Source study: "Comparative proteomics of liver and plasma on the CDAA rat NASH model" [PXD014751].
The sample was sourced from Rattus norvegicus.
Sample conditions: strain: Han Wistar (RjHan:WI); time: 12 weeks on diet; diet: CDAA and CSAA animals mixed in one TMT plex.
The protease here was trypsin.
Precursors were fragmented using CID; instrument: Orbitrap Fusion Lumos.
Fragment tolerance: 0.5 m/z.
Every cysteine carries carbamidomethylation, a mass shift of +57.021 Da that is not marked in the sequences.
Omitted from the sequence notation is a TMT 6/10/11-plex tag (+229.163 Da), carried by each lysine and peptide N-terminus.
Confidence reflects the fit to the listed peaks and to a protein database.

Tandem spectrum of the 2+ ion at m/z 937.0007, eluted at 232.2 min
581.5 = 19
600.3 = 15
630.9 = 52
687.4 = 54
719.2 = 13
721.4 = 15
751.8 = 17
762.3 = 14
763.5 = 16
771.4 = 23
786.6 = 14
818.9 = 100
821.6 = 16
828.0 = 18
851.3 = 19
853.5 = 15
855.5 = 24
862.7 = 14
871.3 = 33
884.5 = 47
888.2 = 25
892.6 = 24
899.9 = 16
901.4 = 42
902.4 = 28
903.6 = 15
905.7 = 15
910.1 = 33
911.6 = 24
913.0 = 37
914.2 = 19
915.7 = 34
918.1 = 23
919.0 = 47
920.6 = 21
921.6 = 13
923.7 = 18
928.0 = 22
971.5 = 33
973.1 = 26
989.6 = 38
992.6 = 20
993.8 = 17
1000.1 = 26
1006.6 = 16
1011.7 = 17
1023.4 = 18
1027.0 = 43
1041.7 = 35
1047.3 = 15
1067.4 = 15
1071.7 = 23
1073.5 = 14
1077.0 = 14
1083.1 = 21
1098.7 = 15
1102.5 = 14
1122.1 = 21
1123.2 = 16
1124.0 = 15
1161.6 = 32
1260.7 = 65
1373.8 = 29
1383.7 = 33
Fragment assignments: {"y10": 989.6, "y11": 1102.5, "b5": 771.4, "b6": 884.5, "b7": 971.5, "b11": 1383.7, "parent-H2O++": 928.0}
Candidate sequences:
1. EPTVDISPDTVGTLSL 35%
Precursor neutral mass: 1871.987 Da